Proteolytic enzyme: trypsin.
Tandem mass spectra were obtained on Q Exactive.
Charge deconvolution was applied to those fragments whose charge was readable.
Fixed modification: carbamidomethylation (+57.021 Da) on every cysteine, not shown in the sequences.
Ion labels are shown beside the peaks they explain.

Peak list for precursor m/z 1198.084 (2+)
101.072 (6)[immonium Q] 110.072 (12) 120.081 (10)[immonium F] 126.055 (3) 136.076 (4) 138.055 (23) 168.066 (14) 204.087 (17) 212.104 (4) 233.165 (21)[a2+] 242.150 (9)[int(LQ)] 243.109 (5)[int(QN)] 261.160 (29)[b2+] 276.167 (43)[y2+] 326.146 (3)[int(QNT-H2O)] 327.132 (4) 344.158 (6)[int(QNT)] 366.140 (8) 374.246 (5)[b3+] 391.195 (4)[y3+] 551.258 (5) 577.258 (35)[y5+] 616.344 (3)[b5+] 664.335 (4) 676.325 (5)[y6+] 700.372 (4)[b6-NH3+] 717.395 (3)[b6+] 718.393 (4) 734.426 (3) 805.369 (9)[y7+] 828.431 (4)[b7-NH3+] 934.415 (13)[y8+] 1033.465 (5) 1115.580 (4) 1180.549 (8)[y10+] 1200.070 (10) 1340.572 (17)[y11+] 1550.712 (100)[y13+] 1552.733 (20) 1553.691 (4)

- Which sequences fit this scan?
  FLLQNTQPICFVEEVGEDTR
How sure: high
Alternative assignments: none close

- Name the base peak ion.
  Ion y13+ is the peak at m/z 1550.712: the last 13 residues (PICFVEEVGEDTR), charge 1+.

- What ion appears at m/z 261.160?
  m/z 261.160 is labelled b2+, which refers to the first 2 residues (FL), charge 1+.

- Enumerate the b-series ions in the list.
  b2, b3, b5 and b6.

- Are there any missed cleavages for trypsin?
  None.